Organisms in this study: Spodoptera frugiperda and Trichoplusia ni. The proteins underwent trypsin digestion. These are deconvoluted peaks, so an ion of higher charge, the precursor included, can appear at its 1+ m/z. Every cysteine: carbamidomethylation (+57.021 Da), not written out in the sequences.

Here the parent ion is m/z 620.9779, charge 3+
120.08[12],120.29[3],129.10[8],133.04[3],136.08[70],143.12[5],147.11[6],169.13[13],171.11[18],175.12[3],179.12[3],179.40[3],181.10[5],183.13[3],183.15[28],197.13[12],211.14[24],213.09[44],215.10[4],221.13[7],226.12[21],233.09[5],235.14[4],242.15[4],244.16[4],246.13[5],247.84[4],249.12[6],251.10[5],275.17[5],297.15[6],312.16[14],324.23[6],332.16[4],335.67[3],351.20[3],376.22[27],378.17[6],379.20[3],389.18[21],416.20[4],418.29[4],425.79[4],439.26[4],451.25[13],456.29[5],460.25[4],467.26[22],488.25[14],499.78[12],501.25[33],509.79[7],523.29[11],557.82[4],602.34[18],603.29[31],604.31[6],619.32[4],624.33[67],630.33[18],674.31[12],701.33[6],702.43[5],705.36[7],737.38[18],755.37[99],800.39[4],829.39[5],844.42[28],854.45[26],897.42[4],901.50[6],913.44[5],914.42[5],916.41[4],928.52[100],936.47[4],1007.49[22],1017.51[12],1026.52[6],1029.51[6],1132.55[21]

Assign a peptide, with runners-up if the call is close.
VAAPQYVDYVMTFTQK
P(correct): 99%

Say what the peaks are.
120.08 imm. F, 129.10 y(1)-H2O, 136.08 imm. Y, 143.12 a(2), 147.11 y(1), 171.11 b(2), 215.10 VD internal, 221.13 TF-CO internal, 226.12 PQ internal, 242.15 b(3), 249.12 TF internal, 275.17 y(2), 297.15 APQ internal, 332.16 VMT internal, 376.22 y(3), 378.17 YVD internal, 389.18 PQY internal, 439.26 a(5), 467.26 b(5), 488.25 PQYV internal, 523.29 y(4), 602.34 a(6), 624.33 y(5), 630.33 b(6), 755.37 y(6), 844.42 b(8), 854.45 y(7), 1007.49 b(9), 1017.51 y(8), 1132.55 y(9)

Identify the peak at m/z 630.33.
The identity of the m/z 630.33 peak is b(6): the first 6 residues (VAAPQY), charge 1+.